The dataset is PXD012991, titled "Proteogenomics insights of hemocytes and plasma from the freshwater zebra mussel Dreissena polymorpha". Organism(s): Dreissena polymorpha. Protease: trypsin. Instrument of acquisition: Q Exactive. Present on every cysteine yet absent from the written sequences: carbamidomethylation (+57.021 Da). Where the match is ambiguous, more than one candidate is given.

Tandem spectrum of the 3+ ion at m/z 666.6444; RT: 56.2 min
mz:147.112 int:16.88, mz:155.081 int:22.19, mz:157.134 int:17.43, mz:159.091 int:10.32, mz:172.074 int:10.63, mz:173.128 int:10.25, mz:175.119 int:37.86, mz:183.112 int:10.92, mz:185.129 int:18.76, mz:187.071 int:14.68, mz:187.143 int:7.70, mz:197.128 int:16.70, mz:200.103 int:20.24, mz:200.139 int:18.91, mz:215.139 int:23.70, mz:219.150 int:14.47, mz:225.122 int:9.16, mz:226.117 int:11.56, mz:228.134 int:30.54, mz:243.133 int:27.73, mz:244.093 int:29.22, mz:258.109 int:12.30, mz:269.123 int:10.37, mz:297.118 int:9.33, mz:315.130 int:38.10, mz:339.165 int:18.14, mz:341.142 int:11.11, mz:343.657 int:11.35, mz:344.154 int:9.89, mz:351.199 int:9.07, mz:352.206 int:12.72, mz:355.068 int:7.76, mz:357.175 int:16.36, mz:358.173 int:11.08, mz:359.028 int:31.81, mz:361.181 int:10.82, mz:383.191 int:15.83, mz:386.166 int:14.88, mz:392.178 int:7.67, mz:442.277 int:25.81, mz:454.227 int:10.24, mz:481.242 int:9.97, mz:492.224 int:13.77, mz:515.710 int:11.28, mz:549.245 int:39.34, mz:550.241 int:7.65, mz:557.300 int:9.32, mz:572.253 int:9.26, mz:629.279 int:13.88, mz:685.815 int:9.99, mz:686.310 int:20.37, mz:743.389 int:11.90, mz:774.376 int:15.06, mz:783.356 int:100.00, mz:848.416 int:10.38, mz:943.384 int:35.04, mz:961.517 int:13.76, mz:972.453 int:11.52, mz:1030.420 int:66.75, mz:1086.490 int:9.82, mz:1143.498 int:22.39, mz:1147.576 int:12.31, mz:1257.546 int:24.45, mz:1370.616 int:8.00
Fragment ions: {"157.13": "int(AL-CO)", "175.12": "y1", "185.13": "int(AL)", "187.07": "int(AD)", "200.10": "b3", "200.14": "int(LN-CO)", "215.14": "int(LE-CO)", "225.12": "int(LE-H2O)", "228.13": "int(LN)", "243.13": "int(LE)", "244.09": "int(GAD)", "258.11": "int(ADA)", "297.12": "b4-H2O", "315.13": "b4", "339.17": "int(ELN-H2O)", "343.66": "y6++", "344.15": "y3-NH3", "357.18": "int(ELN)", "358.17": "a5", "361.18": "y3", "386.17": "b5", "392.18": "y7++", "481.24": "b6-H2O", "492.22": "y4", "515.71": "y9++", "549.25": "y5", "572.25": "y10++", "629.28": "y11++", "685.82": "y12++", "686.31": "y6", "783.36": "y7", "943.38": "y8", "1030.42": "y9", "1143.50": "y10", "1257.55": "y11", "1370.62": "y12"}
Best hit: AGADALELNLSCPHGMGER
How sure: 99%
Modifications: only the fixed ones | Elemental formula: C81H132N26O29S2 | Intensity explained: 68% | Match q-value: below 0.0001 | From protein: Dihydropyrimidine dehydrogenase [NADP(+)] (DPMN_064055, A0A9D4CCY5) | Protein positions: 660-678 | Neutral mass: 1996.911 Da